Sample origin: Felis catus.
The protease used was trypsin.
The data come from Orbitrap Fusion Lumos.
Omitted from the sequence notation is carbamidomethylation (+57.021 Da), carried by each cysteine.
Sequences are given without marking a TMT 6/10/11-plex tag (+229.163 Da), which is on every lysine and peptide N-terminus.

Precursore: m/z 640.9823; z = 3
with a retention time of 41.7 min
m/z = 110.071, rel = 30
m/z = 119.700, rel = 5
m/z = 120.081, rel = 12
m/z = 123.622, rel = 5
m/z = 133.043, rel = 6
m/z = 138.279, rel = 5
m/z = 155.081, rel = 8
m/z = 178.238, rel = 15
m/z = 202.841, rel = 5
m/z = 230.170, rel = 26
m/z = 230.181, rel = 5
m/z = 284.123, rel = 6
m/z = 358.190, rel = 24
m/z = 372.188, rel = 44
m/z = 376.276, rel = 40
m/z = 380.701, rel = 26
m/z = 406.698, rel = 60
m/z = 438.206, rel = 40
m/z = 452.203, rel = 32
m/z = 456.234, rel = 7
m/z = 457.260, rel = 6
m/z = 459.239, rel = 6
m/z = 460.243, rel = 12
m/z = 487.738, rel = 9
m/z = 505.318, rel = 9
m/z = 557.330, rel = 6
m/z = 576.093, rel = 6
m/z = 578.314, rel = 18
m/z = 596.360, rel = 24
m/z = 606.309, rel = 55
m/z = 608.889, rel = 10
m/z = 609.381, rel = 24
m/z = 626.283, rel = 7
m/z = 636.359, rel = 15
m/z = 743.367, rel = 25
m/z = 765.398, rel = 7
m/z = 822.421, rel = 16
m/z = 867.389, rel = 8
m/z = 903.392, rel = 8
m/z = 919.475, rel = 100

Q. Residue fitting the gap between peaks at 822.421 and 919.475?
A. The residue matching the gap of 97.054 is proline (P), residue mass 97.053.

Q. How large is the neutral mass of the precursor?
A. 1919.925 Da, found by subtracting 1.00728 from the m/z and multiplying the difference by 3.

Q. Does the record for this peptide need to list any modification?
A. None to report.

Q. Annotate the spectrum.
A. 919.475 y6, 606.309 b4, 372.188 b5++, 376.276 y1, 452.203 b6++, 110.071 H immonium, 230.170 intact tag, 743.367 b5, 578.314 a4, 822.421 y5, 636.359 y3, 460.243 y6++, 120.081 F immonium, 505.318 y2, 903.392 b6, 155.081 int PG, 765.398 y4, 284.123 int PGE, 459.239 b3, 133.043 C(cam) immonium

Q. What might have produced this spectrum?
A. GDGFHCVPGEMEK
Assignment confidence: 0.99

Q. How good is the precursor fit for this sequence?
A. The computed m/z is 640.9831; the error is therefore -1.3 ppm.

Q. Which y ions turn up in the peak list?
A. y1, y2, y3, y4, y5 and y6.

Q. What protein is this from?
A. Nidogen 1 (NID1, A0ABI7YTU5), residues 834 to 846.